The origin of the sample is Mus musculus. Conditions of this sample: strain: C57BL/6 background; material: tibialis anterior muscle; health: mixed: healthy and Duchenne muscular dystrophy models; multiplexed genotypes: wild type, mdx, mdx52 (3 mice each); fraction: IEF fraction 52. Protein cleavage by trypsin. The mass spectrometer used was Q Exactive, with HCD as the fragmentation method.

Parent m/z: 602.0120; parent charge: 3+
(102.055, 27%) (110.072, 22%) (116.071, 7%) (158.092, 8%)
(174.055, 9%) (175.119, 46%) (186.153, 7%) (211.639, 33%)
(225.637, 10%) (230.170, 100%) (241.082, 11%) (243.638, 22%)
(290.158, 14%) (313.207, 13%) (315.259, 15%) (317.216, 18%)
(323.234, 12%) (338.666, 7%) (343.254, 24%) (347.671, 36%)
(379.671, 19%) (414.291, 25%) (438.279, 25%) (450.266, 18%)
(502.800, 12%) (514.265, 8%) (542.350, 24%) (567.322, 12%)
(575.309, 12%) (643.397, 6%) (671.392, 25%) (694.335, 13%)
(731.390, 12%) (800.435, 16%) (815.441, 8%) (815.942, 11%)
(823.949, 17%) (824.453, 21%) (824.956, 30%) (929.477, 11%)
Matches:
1) (+229.16)-LAQEEETEK(+229.16)LR (prob. 99%)
Modifications: a TMT 6/10/11-plex tag on the N-terminus and a TMT 6/10/11-plex tag on K9; Elemental formula: C72[13C]8H136N18[15N]2O26; Calculated mass: 1803.0144 Da; Mass error: -0.1 ppm; Intensity explained: 52%; Backbone bonds with an ion: 8 of 10; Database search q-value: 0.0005; Source protein: Ankyrin repeat domain-containing protein 2 (Ankrd2, Q9WV06)
Marked peaks:
175.119 → y1
323.234 → y3 2+
438.279 → y5 2+
502.800 → y6 2+
567.322 → y7 2+
731.390 → y10 2+
343.254 → b1
414.291 → b2
542.350 → b3
671.392 → b4
800.435 → b5
929.477 → b6
158.092 → y1-NH3
315.259 → a1
643.397 → a4
102.055 → Imm-E
230.170 → tag ion